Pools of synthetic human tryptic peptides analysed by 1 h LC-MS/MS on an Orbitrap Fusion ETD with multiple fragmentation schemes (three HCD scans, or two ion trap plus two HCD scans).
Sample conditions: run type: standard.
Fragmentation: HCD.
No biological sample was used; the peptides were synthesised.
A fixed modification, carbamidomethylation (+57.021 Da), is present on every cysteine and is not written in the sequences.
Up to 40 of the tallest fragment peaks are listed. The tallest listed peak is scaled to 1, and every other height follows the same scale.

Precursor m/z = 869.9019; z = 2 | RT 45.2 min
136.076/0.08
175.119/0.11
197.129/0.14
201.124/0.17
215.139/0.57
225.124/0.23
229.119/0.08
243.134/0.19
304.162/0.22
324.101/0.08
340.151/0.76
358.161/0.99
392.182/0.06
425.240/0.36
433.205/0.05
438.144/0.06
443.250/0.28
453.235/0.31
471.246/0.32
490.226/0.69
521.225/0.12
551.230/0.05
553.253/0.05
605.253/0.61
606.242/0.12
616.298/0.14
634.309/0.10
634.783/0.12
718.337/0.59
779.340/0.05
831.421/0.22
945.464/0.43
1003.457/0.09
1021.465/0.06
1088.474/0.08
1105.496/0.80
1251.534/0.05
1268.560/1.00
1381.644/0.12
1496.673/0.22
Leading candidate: EIDIYCNLLDGEER 0.99
Monoisotopic mass: 1737.7880 Da; Share of listed intensity explained: 93%; Backbone bonds with an ion: 12 of 13; Precursor neutral mass: 1737.789 Da; Stretches of unproven order: E1-I2
Fragment assignments: y1 175.119; y2 304.162; y3 433.205; y4 490.226; y5 605.253; y6 718.337; y7 831.421; y8 945.464; y9 1105.496; y9(2+) 553.253; y10 1268.560; y10(2+) 634.783; y11 1381.644; y12 1496.673; b2 243.134; b3 358.161; b4 471.246; b5 634.309; b8 1021.465; y9-NH3 1088.474; y10-NH3 1251.534; b2-H2O 225.124; b3-H2O 340.151; b4-H2O 453.235; b5-H2O 616.298; b8-H2O 1003.457; a2 215.139; a4 443.250; ID-CO internal 201.124; ID internal 229.119; YC internal 324.101; DIY internal 392.182; YCN internal 438.144; IYCN internal 551.230; imm Y 136.076